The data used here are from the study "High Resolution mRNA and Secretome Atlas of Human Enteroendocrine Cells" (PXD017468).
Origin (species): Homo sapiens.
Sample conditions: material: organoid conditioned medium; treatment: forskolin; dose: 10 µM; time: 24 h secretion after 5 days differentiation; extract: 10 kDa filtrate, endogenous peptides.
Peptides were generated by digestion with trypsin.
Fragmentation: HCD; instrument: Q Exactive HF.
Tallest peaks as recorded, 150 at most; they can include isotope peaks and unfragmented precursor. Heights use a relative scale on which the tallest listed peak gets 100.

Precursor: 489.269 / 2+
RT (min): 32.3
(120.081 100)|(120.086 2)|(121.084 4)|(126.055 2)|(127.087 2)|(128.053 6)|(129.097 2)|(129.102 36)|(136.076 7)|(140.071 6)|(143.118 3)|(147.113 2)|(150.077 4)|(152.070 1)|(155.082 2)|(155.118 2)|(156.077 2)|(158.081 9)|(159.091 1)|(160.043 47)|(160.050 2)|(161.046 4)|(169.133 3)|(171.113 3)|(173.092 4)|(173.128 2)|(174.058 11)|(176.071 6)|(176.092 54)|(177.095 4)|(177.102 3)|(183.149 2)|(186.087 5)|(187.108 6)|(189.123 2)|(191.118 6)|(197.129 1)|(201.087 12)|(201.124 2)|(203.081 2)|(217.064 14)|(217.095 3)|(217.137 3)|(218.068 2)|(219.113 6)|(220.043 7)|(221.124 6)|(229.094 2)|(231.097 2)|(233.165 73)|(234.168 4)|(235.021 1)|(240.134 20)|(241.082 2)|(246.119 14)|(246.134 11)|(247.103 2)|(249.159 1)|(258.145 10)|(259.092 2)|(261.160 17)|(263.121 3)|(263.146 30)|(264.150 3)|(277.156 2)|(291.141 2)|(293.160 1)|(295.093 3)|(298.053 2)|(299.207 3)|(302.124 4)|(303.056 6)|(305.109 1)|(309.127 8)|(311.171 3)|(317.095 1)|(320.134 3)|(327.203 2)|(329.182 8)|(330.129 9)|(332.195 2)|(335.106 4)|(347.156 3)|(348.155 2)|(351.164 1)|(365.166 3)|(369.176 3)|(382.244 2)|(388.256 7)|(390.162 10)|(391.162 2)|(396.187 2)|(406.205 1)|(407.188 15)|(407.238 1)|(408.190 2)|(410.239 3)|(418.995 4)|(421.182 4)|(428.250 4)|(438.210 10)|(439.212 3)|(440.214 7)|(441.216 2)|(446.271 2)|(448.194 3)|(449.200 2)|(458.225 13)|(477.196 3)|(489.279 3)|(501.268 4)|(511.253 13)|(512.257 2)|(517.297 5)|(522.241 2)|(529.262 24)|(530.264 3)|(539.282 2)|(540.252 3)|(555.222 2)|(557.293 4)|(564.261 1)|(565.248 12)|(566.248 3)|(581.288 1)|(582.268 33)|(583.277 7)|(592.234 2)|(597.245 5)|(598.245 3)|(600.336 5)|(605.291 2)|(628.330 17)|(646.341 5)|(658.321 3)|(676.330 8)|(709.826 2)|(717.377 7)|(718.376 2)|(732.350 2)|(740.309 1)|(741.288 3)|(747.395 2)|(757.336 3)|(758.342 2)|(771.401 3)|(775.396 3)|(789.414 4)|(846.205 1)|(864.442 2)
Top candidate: LFAEEKAVA
Probability correct: 85%
Alternatives: nothing close
Modified residues: none | Elemental formula: C45H72N10O14 | Backbone bonds with an ion: 6 of 8 | Protein: Polymeric immunoglobulin receptor (PIGR, P01833) | Protein's organism: Homo sapiens | Observed mass: 976.523 Da | Order taken from the database: K6-A7, V8-A9
Ion assignments: 120.081 = Imm-F; 121.084 = Imm-F iso1; 171.113 = y2-H2O+; 189.123 = y2+; 233.165 = a2+; 234.168 = a2+ iso1; 261.160 = b2+; 299.207 = internal-KAV; 311.171 = internal-EKA-H2O; 329.182 = internal-EKA; 330.129 = internal-AEE; 332.195 = b3+; 348.155 = internal-FAE; 388.256 = y4+; 428.250 = internal-EKAV; 458.225 = internal-AEEK; 477.196 = internal-FAEE; 517.297 = y5+; 628.330 = y6-H2O+; 646.341 = y6+; 717.377 = y7+; 718.376 = y7+ iso1; 771.401 = b7-H2O+; 789.414 = b7+; 864.442 = y8+